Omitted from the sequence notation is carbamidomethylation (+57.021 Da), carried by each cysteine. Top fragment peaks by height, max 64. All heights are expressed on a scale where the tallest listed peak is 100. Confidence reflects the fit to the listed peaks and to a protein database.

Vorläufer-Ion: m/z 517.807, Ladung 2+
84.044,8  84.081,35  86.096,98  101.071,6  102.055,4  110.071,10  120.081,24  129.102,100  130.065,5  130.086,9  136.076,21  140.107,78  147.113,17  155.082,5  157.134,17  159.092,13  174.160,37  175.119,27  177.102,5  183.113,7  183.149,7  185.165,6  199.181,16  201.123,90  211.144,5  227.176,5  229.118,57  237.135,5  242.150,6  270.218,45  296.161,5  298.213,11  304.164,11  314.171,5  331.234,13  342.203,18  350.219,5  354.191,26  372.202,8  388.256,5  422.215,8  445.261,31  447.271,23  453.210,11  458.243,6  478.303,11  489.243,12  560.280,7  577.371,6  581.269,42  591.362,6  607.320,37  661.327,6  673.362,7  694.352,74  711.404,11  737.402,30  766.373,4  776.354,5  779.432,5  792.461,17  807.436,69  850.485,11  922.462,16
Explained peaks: 147.113 = y1, 331.234 = y2, 478.303 = y3, 577.371 = y4, 737.402 = y5, 850.485 = y6, 298.213 = b2, 458.243 = b3, 129.102 = y1-H2O, 130.086 = y1-NH3, 157.134 = a1, 270.218 = a2, 84.081 = immonium K-NH3, 86.096 = immonium L/I, 120.081 = immonium F
Peptide: K[Propionyl]LCVFK[Propionyl]K, moderate, 75%

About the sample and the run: The study's record names Escherichia coli and Homo sapiens. Conditions of this sample: strain: A549; material: cells; treatment: 4% formaldehyde fixation; dose: 1 mM labeling reagent; time: 30 min labeling; medium: Ham's F-12K with 10% FBS. Proteins were proteolysed with trypsin. How were the spectra acquired? On Orbitrap Eclipse, using HCD.